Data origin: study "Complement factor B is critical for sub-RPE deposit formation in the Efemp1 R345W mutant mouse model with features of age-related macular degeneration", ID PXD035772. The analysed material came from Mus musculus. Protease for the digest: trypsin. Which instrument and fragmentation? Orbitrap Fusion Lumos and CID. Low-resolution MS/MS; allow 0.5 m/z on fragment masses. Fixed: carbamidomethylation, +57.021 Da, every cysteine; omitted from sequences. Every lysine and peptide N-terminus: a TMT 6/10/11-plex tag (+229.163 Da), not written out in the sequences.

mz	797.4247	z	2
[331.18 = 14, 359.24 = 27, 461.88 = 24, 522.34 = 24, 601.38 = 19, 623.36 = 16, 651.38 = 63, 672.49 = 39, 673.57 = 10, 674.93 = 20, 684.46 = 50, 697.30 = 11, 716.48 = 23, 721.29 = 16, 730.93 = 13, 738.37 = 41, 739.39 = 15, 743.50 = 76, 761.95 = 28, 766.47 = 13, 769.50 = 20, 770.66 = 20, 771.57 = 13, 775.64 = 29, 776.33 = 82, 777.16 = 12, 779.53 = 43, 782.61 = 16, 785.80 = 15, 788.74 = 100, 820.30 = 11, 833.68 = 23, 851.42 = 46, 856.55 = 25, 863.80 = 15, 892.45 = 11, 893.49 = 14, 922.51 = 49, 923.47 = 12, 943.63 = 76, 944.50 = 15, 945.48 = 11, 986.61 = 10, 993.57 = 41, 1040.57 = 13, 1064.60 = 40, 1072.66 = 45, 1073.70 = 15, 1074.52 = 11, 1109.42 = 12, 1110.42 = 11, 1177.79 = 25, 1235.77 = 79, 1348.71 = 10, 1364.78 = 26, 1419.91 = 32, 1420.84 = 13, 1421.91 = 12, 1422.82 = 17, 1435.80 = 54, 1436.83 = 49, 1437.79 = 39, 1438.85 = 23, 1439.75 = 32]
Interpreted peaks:
y6+ 601.38
y7+ 672.49
y8+ 743.50
y9+ 856.55
y10+ 943.63
y11+ 1072.66
y12+ 1235.77
b1+ 359.24
b2+ 522.34
b3+ 651.38
b4+ 738.37
b5+ 851.42
b6+ 922.51
b7+ 993.57
b8+ 1064.60
b9+ 1177.79
b11+ 1348.71
b12+ 1419.91
a3+ 623.36
parent-H2O++ 788.74
y7+ iso1 673.57
b4+ iso1 739.39
b6+ iso1 923.47
y10+ iso1 944.50
y11+ iso1 1073.70
b12+ iso1 1420.84
Candidate: EYESLAAALNGAR, 0.99
PTMs: only the fixed ones
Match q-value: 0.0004
From protein: Laminin subunit alpha-3 (Lama3, Q61789)
Protein positions: 2104-2116
Species: Mus musculus
Measured neutral mass: 1592.835 Da
Stretches of unproven order: N10-G11